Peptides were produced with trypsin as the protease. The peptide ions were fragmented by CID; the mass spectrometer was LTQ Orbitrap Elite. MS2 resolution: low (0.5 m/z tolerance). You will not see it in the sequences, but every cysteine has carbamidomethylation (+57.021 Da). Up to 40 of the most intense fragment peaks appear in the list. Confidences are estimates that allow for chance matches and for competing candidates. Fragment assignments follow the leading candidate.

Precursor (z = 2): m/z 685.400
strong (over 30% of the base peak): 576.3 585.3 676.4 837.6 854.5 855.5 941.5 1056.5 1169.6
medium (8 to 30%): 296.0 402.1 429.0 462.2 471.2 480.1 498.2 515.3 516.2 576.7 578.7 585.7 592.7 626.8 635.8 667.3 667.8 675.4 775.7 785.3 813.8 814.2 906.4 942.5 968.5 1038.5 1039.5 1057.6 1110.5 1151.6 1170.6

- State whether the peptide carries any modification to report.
  Modifications to report: none.

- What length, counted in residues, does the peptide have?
  13 residues in total.

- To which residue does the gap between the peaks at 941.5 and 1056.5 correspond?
  A difference of 115.0 is observed; it matches aspartate (D), residue mass 115.0.

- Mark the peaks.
  y4 at 402.1, y5 +L at 515.3, y8 +PEI at 854.5, y9 +S at 941.5, y9++ at 471.2, y10 +D at 1056.5, y11 +L at 1169.6, y12++ +T at 635.8, b5 at 516.2, b9 at 968.5, b10 +A at 1039.5, b11 +A at 1110.5, y10-H2O at 1038.5, y11-H2O at 1151.6, y11-H2O++ at 576.3, b5-H2O at 498.2, y11++ or a6 at 585.3, p-H2O++ at 676.4, y9 isotope at 942.5, y10 isotope at 1057.6, y11 isotope at 1170.6

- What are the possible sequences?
  VTLDSPEILAALK (0.99)